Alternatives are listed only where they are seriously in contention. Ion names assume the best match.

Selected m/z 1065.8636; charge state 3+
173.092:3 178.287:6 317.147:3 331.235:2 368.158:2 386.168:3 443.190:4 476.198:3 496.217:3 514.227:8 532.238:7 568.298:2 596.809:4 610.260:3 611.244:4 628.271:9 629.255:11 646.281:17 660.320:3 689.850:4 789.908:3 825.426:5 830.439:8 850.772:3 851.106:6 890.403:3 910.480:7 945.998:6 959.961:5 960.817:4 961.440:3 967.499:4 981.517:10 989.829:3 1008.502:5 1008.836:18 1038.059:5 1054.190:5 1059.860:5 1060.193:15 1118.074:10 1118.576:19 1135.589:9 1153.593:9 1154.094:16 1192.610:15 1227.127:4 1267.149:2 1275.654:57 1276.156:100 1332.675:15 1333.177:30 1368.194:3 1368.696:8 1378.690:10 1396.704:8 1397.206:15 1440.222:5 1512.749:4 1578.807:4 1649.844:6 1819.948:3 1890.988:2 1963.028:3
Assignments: 173.092 (b2) | 317.147 (b4) | 331.235 (y3) | 386.168 (b5-H2O) | 443.190 (b6-H2O) | 476.198 (internal-PFAC(+57.02)) | 514.227 (b7-H2O) | 532.238 (b7) | 568.298 (y12²⁺) | 596.809 (y13²⁺) | 628.271 (b8-H2O) | 629.255 (b8-NH3) | 646.281 (b8) | 660.320 (internal-PFAC(+57.02)IA) | 689.850 (y14²⁺) | 789.908 (y16²⁺) | 825.426 (y17²⁺) | 830.439 (y9) | 890.403 (b10) | 910.480 (y19²⁺) | 945.998 (y20²⁺) | 961.440 (b11) | 967.499 (y10) | 981.517 (y21²⁺) | 1008.502 (y32³⁺) | 1008.836 (y32³⁺+i) | 1038.059 (y22²⁺) | 1059.860 (parent-H2O³⁺) | 1060.193 (parent-NH3³⁺) | 1118.074 (y23²⁺) | 1118.576 (y23²⁺+i) | 1135.589 (y12) | 1153.593 (y24²⁺) | 1154.094 (y24²⁺+i) | 1192.610 (y13) | 1227.127 (y25²⁺) | 1267.149 (y26-NH3²⁺) | 1275.654 (y26²⁺) | 1276.156 (y26²⁺+i) | 1332.675 (y27²⁺) | 1333.177 (y27²⁺+i) | 1368.194 (y28²⁺) | 1368.696 (y28²⁺+i) | 1378.690 (y14) | 1396.704 (y29²⁺) | 1397.206 (y29²⁺+i) | 1440.222 (y30²⁺) | 1578.807 (y16) | 1649.844 (y17) | 1819.948 (y19) | 1890.988 (y20)
Peptide call: TAGSSGANPFAC(+57.02)IAAGIASLWGPAHGGANEAALK
Confidence: 99%
Modifications: carbamidomethylation on C12; Chemical formula: C139H215N41O44S; Calculated monoisotopic mass: 3194.5567 Da; Share of listed intensity explained: 91%; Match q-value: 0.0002; Taxon: Escherichia coli

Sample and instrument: The sample analysed here came from Escherichia coli. Experimental condition: fraction: peptide SEC fraction 7. Digest: trypsin. Fragmentation by HCD; spectra measured on Orbitrap Fusion Lumos.